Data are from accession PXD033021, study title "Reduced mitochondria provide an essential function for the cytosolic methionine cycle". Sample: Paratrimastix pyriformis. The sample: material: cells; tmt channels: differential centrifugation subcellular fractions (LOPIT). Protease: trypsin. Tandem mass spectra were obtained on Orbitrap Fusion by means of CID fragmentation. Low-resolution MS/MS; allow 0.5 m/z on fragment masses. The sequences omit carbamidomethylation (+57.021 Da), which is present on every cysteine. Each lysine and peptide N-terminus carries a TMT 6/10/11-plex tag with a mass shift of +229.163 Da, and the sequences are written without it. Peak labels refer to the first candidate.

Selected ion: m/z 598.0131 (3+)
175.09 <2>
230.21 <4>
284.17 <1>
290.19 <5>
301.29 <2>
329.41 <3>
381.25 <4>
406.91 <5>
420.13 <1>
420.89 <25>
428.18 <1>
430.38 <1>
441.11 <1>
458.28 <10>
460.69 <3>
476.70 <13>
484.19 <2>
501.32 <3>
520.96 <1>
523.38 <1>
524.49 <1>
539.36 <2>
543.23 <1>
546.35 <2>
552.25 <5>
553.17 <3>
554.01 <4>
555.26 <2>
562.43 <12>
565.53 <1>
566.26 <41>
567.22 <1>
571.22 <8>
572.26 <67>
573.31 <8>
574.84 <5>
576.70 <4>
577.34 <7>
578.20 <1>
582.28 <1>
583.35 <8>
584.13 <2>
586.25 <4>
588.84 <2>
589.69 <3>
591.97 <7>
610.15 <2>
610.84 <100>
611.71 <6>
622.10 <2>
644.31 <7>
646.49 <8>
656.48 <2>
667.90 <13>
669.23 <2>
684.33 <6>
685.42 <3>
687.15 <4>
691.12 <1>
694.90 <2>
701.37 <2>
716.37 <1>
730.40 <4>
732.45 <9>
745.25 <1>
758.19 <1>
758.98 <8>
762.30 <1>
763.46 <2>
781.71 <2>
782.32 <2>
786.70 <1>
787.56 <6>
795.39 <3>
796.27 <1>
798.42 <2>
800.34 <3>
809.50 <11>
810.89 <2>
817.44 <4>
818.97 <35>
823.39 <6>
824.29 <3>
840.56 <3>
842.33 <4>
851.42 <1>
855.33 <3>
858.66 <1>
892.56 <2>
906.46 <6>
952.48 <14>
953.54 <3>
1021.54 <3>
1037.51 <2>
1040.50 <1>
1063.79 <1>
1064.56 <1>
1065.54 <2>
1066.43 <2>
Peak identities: y5+ = 501.32; y6+ = 572.26; y7+ = 687.15; y9+ = 855.33; y10+ = 952.48; y10++ = 476.70; y13++ = 667.90; y14++ = 732.45; b2+ = 458.28; b3+ = 571.22; b4+ = 684.33; b5+ = 840.56; b5++ = 420.89; b9++ = 610.84; b10++ = 646.49; b11++ = 694.90; b12++ = 730.40; b13++ = 758.98; b14++ = 809.50; y6+ isotope = 573.31; b4+ isotope = 685.42; y10+ isotope = 953.54
Match: VELIRPPADAPAGTR [almost certain]
Molecular formula: C76[13C]4H135N22[15N]O23
Precursor error: -1.7 ppm
Bond coverage: 13 of 14
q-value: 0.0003
Species: Paratrimastix pyriformis